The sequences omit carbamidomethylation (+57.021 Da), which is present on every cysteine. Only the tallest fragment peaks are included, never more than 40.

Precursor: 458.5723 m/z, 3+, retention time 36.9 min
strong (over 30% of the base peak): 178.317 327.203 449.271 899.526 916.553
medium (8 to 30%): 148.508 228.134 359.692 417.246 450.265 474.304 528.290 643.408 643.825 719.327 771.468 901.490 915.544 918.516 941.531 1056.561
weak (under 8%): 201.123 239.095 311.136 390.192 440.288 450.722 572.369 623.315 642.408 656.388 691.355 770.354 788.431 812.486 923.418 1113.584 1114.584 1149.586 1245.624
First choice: AHLLGFREDGMK
Match confidence: very likely, 90%
Bond coverage: 8 of 11
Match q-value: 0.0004
Order not fixed by the main ion series: G5-F6, M11-K12
Fragment ions: 643.825 -> z11++ | 656.388 -> c6 | 719.327 -> z6 | 812.486 -> c7 | 923.418 -> z8 | 941.531 -> c8 | 1056.561 -> c9 | 1113.584 -> c10 | 1114.584 -> c10 M+1 | 1149.586 -> z10

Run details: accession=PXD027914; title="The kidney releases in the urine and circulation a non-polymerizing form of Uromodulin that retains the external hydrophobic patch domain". Recorded for this sample: organism: Homo sapiens; method: Orbitrap Fusion Lumos, trypsin digest, EThcD. The proteins were cleaved with trypsin. Acquired with EThcD fragmentation.